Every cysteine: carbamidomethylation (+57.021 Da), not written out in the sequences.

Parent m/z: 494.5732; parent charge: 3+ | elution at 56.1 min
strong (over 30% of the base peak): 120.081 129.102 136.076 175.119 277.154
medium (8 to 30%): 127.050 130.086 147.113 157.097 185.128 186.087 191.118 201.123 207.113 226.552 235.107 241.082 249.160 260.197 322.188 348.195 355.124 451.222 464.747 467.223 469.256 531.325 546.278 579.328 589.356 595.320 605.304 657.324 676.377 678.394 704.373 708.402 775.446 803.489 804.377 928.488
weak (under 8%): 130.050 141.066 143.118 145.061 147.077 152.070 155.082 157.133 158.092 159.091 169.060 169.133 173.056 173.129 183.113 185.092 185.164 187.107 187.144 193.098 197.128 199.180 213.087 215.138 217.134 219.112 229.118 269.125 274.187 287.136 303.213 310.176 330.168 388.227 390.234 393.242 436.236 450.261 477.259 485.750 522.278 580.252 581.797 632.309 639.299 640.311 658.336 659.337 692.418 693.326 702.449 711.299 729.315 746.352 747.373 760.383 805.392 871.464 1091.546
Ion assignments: 120.081 [Imm-F]; 136.076 [Imm-Y]; 145.061 [a2]; 158.092 [y1-NH3]; 173.056 [b2]; 175.119 [y1]; 287.136 [y2-NH3]; 436.236 [y6^2]; 464.747 [y7^2]; 467.223 [y3]; 546.278 [y8^2]; 581.797 [y9^2]; 595.320 [y4]; 708.402 [y5]; 871.464 [y6]; 928.488 [y7]; 1091.546 [y8]
ID: GDFAYGYLKYER
Probability correct: 99%
Competing matches: nothing close
PTMs: none; Formula: C70H96N16O20; Share of listed intensity explained: 31%; Backbone bonds with an ion: 9 of 11; Organism: Fervidobacterium pennivorans; Measured neutral mass: 1480.698 Da; Order taken from the database: G1-D2, Y10-E11
Apparently also in the isolation window: VDRFSVPFDLKR/3 at m/z 493.61, with 303.213 [y2]; 531.325 [y4]; 605.304 [b5]; 678.394 [y5]; 704.373 [b6]; 775.446 [y6]

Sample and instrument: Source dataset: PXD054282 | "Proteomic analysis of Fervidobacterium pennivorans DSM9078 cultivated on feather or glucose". Source organism: Fervidobacterium pennivorans DSM 9078. Sample details: strain: DSM 9078; genome: CP003260. enzyme=trypsin. Note that the instrument was Orbitrap Exploris 480.